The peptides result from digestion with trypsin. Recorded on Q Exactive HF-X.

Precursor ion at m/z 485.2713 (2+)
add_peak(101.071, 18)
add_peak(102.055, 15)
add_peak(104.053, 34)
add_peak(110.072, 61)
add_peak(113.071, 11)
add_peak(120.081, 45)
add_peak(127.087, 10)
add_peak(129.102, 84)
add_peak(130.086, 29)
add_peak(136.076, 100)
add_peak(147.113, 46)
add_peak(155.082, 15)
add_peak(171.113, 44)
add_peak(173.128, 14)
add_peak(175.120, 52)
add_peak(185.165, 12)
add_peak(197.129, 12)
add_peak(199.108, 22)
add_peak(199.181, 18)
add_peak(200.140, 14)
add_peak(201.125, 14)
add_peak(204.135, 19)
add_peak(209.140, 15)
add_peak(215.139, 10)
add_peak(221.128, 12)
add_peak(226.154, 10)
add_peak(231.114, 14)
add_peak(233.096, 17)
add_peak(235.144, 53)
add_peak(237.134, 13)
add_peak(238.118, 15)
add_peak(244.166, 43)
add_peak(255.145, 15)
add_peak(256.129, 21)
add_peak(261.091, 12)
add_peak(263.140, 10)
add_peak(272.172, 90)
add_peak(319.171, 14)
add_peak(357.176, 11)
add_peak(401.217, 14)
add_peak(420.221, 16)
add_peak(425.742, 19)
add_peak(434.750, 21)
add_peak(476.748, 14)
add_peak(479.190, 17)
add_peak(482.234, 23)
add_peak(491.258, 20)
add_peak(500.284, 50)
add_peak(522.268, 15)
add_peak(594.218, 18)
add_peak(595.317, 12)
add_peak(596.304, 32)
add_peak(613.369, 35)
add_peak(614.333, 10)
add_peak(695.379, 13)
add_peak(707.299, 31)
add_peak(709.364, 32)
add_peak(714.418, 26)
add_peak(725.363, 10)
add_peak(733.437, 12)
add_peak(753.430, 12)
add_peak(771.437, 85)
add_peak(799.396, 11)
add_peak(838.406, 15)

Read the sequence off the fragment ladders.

With a charge of 2+, the precursor at m/z 485.2713 amounts to 968.528 Da as a neutral molecule.

y fragments, read from the C-terminus, starting with one water and one proton (19.018):
y1 175.120: +156.102 = R
y2 272.172: +97.052 = P
y3 401.217: +129.045 = E
y4 500.284: +99.067 = V
y5 613.369: +113.085 = L/I
y6 714.418: +101.049 = T
y7 771.437: +57.019 = G
From: last y ion; to: whole peptide (MH+); difference: 198.10 = a gap, perhaps P + T

b ladder, read from the N-terminal end, beginning with a proton (1.007):
b2 199.108: +198.101 = a gap, perhaps P + T
b3 256.129: +57.021 = G
b4 357.176: +101.047 = T

What the steps support is (198.101 Da)GTLVEPR; they leave the rest open. Any L could be I.

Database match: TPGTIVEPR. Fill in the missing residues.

The gap of 198.101 is TP, calculated 198.100.
The whole peptide comes to 968.529 Da, against 968.528 measured.

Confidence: near certain, 99%
Assigned peaks: {"y1": 175.120, "y2": 272.172, "y3": 401.217, "y4": 500.284, "y5": 613.369, "y6": 714.418, "y7": 771.437, "y8++": 434.750, "b2": 199.108, "b3": 256.129, "b4": 357.176, "y2-NH3": 255.145, "y7-H2O": 753.430, "y8-H2O++": 425.742, "b3-H2O": 238.118, "a2": 171.113, "immonium E": 102.055}